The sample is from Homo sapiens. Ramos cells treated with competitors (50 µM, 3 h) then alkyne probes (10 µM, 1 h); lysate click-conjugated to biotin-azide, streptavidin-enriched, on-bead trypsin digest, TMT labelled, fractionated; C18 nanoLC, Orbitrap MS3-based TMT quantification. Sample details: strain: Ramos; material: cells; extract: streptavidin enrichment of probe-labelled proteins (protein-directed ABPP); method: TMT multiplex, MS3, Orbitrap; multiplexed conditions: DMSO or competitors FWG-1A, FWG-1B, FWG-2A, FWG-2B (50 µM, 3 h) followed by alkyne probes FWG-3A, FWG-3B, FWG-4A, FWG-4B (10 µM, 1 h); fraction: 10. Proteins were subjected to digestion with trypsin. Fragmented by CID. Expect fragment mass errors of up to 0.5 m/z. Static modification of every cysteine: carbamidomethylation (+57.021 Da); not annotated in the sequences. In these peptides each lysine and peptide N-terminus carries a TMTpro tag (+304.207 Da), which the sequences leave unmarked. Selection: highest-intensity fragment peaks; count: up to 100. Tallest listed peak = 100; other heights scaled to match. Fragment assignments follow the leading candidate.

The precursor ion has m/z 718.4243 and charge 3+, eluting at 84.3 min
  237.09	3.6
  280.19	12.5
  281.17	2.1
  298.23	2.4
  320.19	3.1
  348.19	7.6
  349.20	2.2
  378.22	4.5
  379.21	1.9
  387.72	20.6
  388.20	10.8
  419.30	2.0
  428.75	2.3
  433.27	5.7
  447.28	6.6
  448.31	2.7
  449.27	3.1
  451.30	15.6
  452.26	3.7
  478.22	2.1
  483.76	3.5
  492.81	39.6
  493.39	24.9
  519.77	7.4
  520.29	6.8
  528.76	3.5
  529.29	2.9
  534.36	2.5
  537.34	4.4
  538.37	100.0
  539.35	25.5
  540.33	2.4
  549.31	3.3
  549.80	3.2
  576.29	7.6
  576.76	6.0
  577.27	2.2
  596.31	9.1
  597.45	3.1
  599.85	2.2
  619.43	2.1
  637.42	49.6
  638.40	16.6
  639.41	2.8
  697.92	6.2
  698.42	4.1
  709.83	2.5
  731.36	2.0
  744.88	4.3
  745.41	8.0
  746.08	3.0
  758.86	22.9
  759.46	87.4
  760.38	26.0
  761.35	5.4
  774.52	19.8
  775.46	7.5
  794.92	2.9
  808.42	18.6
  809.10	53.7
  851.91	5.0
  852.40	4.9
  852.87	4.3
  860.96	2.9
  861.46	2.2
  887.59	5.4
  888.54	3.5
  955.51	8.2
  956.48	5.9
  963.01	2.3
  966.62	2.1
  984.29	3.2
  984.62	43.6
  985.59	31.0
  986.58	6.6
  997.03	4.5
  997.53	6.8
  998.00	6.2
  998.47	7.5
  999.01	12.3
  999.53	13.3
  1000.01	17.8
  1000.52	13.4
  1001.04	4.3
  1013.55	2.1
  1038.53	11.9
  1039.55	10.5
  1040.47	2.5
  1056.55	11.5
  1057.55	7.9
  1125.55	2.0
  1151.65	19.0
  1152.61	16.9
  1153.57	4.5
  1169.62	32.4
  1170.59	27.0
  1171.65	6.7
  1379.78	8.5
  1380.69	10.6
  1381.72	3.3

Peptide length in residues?
A total of 13 residues.

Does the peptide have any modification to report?
No reportable modification.

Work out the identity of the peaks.
387.72  y4++
451.30  y1
452.26  y1 iso1
492.81  y6++
528.76  b6++
538.37  y2
539.35  y2 iso1
596.31  b2
597.45  b2 iso1
599.85  y8++
619.43  y3-H2O
637.42  y3
638.40  y3 iso1
697.92  y10++
731.36  a3
758.86  b10++
774.52  y4
775.46  y4 iso1
808.42  b11++
860.96  y12++
887.59  y5
888.54  y5 iso1
955.51  b5
956.48  b5 iso1
966.62  y6-H2O
984.62  y6
985.59  y6 iso1
1038.53  b6-H2O
1056.55  b6
1057.55  b6 iso1
1151.65  b7-H2O
1152.61  b7-H2O iso1
1169.62  b7
1170.59  b7 iso1
1379.78  b9

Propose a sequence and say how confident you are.
QYYPVTIPLHVSK [0.99]

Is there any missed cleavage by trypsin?
No.

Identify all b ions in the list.
b2, b5, b6, b7, b9, b10 and b11.

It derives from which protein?
Raftlin (RFTN1, Q14699), residues 294 to 306.